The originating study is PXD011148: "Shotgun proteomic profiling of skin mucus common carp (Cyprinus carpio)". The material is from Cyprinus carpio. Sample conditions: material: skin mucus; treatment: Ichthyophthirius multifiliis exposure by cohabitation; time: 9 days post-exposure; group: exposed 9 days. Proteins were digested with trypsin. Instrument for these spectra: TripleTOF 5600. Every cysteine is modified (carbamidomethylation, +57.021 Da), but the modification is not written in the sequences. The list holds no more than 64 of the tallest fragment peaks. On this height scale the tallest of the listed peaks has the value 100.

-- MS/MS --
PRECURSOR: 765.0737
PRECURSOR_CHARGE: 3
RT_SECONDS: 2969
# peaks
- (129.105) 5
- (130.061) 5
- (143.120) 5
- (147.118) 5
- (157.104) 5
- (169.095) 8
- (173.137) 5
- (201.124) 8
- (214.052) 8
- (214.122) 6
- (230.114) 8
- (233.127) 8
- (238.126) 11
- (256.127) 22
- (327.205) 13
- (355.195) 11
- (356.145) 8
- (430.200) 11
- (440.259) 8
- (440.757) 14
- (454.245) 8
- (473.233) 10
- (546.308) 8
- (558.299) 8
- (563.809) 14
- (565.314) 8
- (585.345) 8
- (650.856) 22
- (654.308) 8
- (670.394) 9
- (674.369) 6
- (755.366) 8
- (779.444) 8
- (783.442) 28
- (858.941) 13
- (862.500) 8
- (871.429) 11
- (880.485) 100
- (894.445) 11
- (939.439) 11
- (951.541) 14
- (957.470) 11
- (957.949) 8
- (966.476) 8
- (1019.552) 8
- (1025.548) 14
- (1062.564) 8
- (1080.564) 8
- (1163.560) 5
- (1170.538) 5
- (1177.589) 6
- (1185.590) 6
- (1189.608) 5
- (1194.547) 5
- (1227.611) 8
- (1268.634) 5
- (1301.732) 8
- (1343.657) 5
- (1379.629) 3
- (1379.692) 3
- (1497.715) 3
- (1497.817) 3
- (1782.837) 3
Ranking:
1. SPAVLNTLTQTSEAPPTLHTSK [90%]
Explained intensity: 43%; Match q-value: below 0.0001; Stretches of unproven order: S1-A3, L5-Q10, T11-S12, P16-T17, L18-K22
Peaks accounted for: 585.345 y5, 783.442 y7, 880.485 y8, 440.757 y8^2, 951.541 y9, 1080.564 y10, 1268.634 y12, 1019.552 y19^2, 256.127 b3, 355.195 b4, 1025.548 b10, 454.245 y4-H2O, 1062.564 y10-H2O, 1379.692 y13-NH3, 779.444 b8-NH3, 169.095 internal PA, 230.114 internal TQ